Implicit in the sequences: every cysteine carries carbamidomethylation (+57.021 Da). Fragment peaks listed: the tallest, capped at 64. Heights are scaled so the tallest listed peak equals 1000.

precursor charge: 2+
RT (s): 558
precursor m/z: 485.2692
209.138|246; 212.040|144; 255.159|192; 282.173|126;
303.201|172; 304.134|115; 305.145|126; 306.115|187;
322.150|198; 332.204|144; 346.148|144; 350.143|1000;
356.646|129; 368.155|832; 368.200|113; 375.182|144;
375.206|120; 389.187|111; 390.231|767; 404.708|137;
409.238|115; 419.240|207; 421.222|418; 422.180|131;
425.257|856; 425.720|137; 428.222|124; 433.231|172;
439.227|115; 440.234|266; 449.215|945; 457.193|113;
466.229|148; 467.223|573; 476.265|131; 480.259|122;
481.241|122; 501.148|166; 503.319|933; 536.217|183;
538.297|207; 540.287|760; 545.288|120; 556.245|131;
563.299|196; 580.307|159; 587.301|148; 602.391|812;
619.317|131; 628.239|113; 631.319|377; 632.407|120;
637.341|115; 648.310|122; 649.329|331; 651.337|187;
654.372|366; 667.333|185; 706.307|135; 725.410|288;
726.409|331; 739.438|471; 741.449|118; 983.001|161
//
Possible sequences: {"ETHVISVGK": "99%"}
Mods: none; Chemical formula: C42H72N12O14; Cleavages seen: 5 of 8; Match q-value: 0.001; Observed mass: 968.524 Da
Peaks accounted for:
mz,ion
303.20,y(3) +VGK
390.23,y(4) +S
503.32,y(5) +I
602.39,y(6) +V
739.44,y(7) +H
368.16,b(3) +ETH
467.22,b(4) +V
580.31,b(5) +I
667.33,b(6) +S
350.14,b(3)-18
449.22,b(4)-18
649.33,b(6)-18
439.23,a(4)
476.27,p-18^2

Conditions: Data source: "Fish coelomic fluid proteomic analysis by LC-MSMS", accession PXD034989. Proteins were proteolysed with trypsin. These spectra were measured on timsTOF Pro.